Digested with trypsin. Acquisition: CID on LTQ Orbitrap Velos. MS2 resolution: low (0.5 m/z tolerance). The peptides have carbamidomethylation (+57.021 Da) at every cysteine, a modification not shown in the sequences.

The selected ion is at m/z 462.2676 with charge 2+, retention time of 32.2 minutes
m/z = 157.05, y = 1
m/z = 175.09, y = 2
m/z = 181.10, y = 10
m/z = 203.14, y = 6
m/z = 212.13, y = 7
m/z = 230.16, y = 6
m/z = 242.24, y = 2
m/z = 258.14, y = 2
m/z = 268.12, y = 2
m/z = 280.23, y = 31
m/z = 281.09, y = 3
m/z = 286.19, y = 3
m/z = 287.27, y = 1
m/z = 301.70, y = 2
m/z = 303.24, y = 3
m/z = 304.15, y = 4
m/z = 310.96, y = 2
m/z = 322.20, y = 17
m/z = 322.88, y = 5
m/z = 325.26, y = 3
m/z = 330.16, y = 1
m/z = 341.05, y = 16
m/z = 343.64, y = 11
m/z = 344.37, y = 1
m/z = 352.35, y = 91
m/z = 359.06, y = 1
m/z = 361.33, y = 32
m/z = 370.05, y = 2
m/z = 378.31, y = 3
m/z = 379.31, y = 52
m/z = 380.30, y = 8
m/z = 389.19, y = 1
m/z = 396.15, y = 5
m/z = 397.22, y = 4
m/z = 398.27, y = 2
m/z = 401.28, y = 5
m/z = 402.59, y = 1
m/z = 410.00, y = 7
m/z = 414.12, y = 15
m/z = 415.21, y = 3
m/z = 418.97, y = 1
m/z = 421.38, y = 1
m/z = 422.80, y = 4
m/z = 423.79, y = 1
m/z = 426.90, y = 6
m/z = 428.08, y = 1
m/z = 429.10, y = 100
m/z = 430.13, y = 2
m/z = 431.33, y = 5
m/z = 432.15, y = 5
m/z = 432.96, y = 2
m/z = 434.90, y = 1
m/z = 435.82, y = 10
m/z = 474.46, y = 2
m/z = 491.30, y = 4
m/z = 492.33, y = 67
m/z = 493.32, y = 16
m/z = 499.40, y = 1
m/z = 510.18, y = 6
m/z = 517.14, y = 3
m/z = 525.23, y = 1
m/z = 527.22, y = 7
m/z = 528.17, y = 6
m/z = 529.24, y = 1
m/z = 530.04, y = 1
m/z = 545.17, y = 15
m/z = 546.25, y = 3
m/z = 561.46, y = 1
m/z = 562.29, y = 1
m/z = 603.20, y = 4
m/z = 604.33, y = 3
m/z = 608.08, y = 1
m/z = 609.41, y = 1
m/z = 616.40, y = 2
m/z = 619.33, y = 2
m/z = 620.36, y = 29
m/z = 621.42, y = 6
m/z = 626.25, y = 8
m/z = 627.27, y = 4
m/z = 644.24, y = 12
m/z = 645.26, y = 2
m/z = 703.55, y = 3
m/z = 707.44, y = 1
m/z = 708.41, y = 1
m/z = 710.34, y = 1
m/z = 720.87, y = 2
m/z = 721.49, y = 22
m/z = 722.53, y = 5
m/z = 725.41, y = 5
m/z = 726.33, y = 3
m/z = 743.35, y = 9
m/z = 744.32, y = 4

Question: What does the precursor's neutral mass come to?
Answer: It is 922.521 Da, since (m/z − 1.00728) × 2 gives that value.

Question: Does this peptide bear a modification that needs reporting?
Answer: Yes, it carries a heavy SILAC label on R8.

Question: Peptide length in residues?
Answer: 8 residues in total.

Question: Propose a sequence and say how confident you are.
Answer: SDTQLVVR(+6)
How sure: confident, 99%
Not ruled out: -

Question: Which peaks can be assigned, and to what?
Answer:
- y6-H2O(2+), 352.35
- y4, 492.33
- y3, 379.31
- y6(2+) or y3-H2O, 361.33
- y2, 280.23
- y5, 620.36
- y6, 721.49
- y4 M+1, 493.32
- b5, 545.17
- b4-H2O, 414.12
- b6, 644.24
- y1, 181.10
- b7, 743.35
- y3 M+1, 380.30
- b6-H2O, 626.25
- b5-H2O, 527.22
- b2, 203.14
- y5 M+1, 621.42
- y6 M+1, 722.53
- b7-H2O, 725.41
- b4, 432.15
- b3, 304.15
- b7 M+1, 744.32
- b5 M+1, 546.25
- a2, 175.09
- b4 M+1, 432.96
- b6 M+1, 645.26

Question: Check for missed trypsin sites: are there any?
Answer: No, none.

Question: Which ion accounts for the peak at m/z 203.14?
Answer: The ion observed at m/z 203.14 is b2. It represents the first 2 residues (SD), charge 1+.

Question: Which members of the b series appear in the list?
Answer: b2, b3, b4, b5, b6 and b7.